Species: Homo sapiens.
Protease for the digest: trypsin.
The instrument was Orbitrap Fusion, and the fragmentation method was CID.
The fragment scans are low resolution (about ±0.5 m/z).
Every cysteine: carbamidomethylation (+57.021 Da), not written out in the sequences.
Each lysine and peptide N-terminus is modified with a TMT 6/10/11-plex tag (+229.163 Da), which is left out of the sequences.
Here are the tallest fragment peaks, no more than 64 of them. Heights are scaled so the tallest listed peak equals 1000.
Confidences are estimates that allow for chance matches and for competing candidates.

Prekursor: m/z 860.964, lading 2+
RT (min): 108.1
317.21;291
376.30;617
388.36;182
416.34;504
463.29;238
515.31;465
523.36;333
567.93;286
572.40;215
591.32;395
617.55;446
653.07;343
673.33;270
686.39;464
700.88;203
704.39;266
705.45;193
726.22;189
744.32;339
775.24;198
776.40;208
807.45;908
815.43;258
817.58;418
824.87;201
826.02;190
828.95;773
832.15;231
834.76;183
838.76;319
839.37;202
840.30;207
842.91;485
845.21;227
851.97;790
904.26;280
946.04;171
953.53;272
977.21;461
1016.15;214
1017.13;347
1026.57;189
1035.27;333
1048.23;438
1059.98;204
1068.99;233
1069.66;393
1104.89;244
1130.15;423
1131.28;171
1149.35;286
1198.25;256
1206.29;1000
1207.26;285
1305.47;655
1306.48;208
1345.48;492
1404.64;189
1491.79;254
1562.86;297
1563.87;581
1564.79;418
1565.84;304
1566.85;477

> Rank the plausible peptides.
SVVGTACMYFK [confident]

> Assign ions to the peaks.
317.21 is b1, 376.30 is y1, 416.34 is b2, 515.31 is b3, 523.36 is y2, 572.40 is b4, 653.07 is y9^2, 673.33 is b5, 686.39 is y3, 726.22 is b6-H2O, 744.32 is b6, 817.58 is y4, 851.97 is precursor-H2O^2, 904.26 is b7, 977.21 is y5, 1035.27 is b8, 1048.23 is y6, 1149.35 is y7, 1198.25 is b9, 1206.29 is y8, 1207.26 is y8 13C, 1305.47 is y9, 1306.48 is y9 13C, 1345.48 is b10, 1404.64 is y10

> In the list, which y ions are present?
y1, y2, y3, y4, y5, y6, y7, y8, y9 and y10.

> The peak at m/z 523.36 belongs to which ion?
The peak at m/z 523.36 belongs to y2, i.e. the last 2 residues (FK), charge 1+.

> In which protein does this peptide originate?
Cyclin-H (CCNH, P51946), residues 78 to 88.

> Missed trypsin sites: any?
No missed cleavages.